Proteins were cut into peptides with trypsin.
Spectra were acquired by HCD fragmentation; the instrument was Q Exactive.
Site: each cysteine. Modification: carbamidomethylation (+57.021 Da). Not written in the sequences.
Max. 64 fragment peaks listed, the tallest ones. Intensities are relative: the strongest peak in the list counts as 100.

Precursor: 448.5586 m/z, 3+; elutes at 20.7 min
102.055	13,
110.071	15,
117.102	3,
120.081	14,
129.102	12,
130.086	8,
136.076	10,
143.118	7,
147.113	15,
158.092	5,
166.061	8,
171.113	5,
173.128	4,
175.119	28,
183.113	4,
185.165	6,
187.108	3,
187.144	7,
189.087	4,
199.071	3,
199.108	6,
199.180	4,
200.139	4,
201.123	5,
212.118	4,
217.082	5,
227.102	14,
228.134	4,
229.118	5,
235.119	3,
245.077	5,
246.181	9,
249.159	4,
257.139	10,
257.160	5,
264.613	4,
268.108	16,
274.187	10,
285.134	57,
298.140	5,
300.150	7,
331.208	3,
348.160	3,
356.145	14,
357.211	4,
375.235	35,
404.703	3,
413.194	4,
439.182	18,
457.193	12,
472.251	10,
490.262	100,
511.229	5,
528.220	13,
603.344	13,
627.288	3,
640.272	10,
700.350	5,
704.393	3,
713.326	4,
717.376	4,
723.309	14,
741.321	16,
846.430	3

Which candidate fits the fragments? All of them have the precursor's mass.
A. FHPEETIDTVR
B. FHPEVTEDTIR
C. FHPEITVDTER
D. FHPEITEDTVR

A, peptide FHPEETIDTVR.

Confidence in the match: very strong
Peak labels: y(4)+ 490.262 | b(2)+ 285.134 | y(3)+ 375.235 | y(1)+ 175.119 | b(6)+ 741.321 | H immonium 110.071 | F immonium 120.081 | b(6)-H2O+ 723.309 | int(PEE) 356.145 | int(PE) 227.102 | y(5)+ 603.344 | E immonium 102.055 | int(PEET) 457.193 | a(2)+ 257.139 | y(4)-H2O+ 472.251 | b(5)+ 640.272 | y(2)+ 274.187 | int(PE-CO) 199.108 | int(DT) 217.082 | int(TV) 201.123 | b(4)+ 511.229 | int(ID) 229.118 | y(2)-NH3+ 257.160 | y(1)-NH3+ 158.092 | int(TV-CO) 173.128 | a(6)+ 713.326 | int(TV-H2O) 183.113 | int(DT-CO) 189.087 | y(6)+ 704.393 | int(HP) 235.119 | int(DT-H2O) 199.071